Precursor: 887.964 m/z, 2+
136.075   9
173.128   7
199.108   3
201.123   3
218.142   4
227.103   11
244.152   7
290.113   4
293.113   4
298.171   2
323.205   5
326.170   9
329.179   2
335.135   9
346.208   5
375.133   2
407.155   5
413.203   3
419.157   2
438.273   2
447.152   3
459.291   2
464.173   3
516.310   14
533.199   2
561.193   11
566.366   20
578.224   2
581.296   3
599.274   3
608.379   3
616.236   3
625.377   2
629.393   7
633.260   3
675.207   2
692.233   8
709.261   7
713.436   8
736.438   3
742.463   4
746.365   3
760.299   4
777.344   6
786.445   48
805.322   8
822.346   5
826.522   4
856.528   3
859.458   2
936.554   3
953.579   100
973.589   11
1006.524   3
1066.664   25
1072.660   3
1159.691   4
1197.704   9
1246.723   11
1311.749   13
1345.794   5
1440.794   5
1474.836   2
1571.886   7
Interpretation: GNYENMLPNLLGLQAK, probability 0.50; else GNYENMLPNLLGIQAK, probability 0.50
Precursor neutral mass: 1773.913 Da
Assignments for the leading candidate:
mz,ion
346.208,y3
459.291,y4
516.310,y5
629.393,y6
856.528,y8
953.579,y9
1066.664,y10
1197.704,y11
1311.749,y12
1440.794,y13
859.458,y15²⁺
335.135,b3
464.173,b4
578.224,b5
709.261,b6
822.346,b7
201.123,y2-NH3
329.179,y3-NH3
936.554,y9-NH3
447.152,b4-NH3
561.193,b5-NH3
692.233,b6-NH3
805.322,b7-NH3
293.113,internal YE
375.133,internal ENM
407.155,internal NYE
438.273,internal LPNL
608.379,internal PNLLGL
136.075,Y immonium

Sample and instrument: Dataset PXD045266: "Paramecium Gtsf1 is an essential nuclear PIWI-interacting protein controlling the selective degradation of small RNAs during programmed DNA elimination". Sample organism: Paramecium triaurelia. Experimental condition: strain: 51; material: whole cells; time: about 1.5 h before onset of autogamy; extract: anti-FLAG immunoprecipitation. Peptides were generated by digestion with trypsin. Data acquired on LTQ Orbitrap Elite.